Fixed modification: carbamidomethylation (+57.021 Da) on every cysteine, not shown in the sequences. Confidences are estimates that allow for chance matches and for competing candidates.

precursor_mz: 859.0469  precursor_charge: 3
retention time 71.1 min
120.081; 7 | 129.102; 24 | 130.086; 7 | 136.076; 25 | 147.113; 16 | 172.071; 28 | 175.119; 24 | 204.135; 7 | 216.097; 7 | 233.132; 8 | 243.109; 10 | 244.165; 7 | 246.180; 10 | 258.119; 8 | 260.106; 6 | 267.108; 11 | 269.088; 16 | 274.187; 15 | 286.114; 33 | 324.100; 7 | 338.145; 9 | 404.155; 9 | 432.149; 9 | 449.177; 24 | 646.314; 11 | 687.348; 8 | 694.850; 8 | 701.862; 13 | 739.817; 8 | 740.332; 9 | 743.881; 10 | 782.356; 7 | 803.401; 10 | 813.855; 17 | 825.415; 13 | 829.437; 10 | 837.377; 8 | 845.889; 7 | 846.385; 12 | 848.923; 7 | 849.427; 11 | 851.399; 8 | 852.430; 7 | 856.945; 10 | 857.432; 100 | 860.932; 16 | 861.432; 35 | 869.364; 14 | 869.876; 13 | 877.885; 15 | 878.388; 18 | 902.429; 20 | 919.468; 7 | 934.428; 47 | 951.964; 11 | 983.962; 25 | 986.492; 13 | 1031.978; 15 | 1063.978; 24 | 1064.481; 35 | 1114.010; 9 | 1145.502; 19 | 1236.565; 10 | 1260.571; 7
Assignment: NGNYCVLQM(ox)DQSYKPDENEVR (confidence 99%)
Elemental formula: C106H163N31O40S2 | Calculated monoisotopic mass: 2574.1115 Da | Cleavages seen: 12 of 20 | Protein match: Bifunctional purine biosynthesis protein ATIC (ATIC, P31939) | Residues: 359-379 | Taxon: Homo sapiens | Neutral mass: 2574.119 Da | Residues whose order the peaks leave open: N1-G2, D10-Y13, K14-D16, E17-E19
Annotation:
120.081; 7 "n/a" | 129.102; 24 "n/a" | 130.086; 7 "n/a" | 136.076; 25 "imm. Y" | 147.113; 16 "n/a" | 172.071; 28 "b2+" | 175.119; 24 "y1+" | 204.135; 7 "n/a" | 216.097; 7 "n/a" | 233.132; 8 "n/a" | 243.109; 10 "n/a" | 244.165; 7 "n/a" | 246.180; 10 "n/a" | 258.119; 8 "a3+" | 260.106; 6 "n/a" | 267.108; 11 "n/a" | 269.088; 16 "b3-NH3+" | 274.187; 15 "y2+" | 286.114; 33 "b3+" | 324.100; 7 "n/a" | 338.145; 9 "n/a" | 404.155; 9 "n/a" | 432.149; 9 "b4-NH3+" | 449.177; 24 "b4+" | 646.314; 11 "y5+" | 687.348; 8 "n/a" | 694.850; 8 "n/a" | 701.862; 13 "n/a" | 739.817; 8 "n/a" | 740.332; 9 "y12++" | 743.881; 10 "n/a" | 782.356; 7 "n/a" | 803.401; 10 "n/a" | 813.855; 17 "y13++" | 825.415; 13 "n/a" | 829.437; 10 "n/a" | 837.377; 8 "n/a" | 845.889; 7 "y14-CH4SO++" | 846.385; 12 "y14-CH4SO++ 13C" | 848.923; 7 "n/a" | 849.427; 11 "n/a" | 851.399; 8 "n/a" | 852.430; 7 "n/a" | 856.945; 10 "n/a" | 857.432; 100 "n/a" | 860.932; 16 "n/a" | 861.432; 35 "n/a" | 869.364; 14 "y14-NH3++" | 869.876; 13 "n/a" | 877.885; 15 "y14++" | 878.388; 18 "y14++ 13C" | 902.429; 20 "y15-CH4SO++" | 919.468; 7 "n/a" | 934.428; 47 "y15++" | 951.964; 11 "y16-CH4SO++" | 983.962; 25 "y16++" | 986.492; 13 "y8+" | 1031.978; 15 "y17-CH4SO++" | 1063.978; 24 "y17++" | 1064.481; 35 "y17++ 13C" | 1114.010; 9 "n/a" | 1145.502; 19 "y18++" | 1236.565; 10 "n/a" | 1260.571; 7 "n/a"

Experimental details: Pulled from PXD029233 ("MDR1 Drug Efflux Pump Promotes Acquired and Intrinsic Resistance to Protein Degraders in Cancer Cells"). Biological source: Homo sapiens. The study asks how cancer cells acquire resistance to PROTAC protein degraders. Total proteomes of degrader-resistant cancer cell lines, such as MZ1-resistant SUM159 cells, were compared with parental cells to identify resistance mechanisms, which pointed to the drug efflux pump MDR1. For digestion, trypsin was used. Frag. method: HCD.